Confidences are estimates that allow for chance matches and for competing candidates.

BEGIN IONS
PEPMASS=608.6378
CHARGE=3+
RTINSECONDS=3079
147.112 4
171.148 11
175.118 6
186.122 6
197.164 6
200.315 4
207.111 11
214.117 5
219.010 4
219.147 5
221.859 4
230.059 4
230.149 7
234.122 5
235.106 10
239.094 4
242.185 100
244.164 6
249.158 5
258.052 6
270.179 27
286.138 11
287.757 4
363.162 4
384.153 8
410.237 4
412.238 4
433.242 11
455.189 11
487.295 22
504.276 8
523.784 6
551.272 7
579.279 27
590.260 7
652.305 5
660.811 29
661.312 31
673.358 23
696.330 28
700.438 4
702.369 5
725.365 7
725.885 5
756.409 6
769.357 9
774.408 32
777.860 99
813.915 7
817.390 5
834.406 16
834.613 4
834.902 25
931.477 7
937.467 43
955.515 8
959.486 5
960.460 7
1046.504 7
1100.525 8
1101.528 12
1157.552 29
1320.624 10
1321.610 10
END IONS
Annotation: y1 +R at 175.118; y4 +PSK at 487.295; y6 +GE at 673.358; y7 +T at 774.408; y8 +Y at 937.467; y9 +Y at 1100.525; y10 +G at 1157.552; y10++ at 579.279; y11 +Y at 1320.624; y11++ at 660.811; y12++ +A at 696.330; y13++ +Y at 777.860; y14++ +L at 834.406; b2 +(cam)-VL at 270.179; b3 +Y at 433.242; b4 +A at 504.276; a2 at 242.185; int YA-CO at 207.111; int YA at 235.106; int YGY at 384.153; int YAYG at 455.189; y11++ iso1 at 661.312; y14++ iso1 at 834.902
Candidates, best first:
  (cam)-VLYAYGYYTGEPSKR [favoured]
Neutral mass: 1822.892 Da

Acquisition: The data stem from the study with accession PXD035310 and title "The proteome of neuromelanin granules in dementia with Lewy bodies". Species sampled: Homo sapiens. The protease here was trypsin. Acquisition details: instrument Orbitrap Fusion Lumos, fragmentation HCD.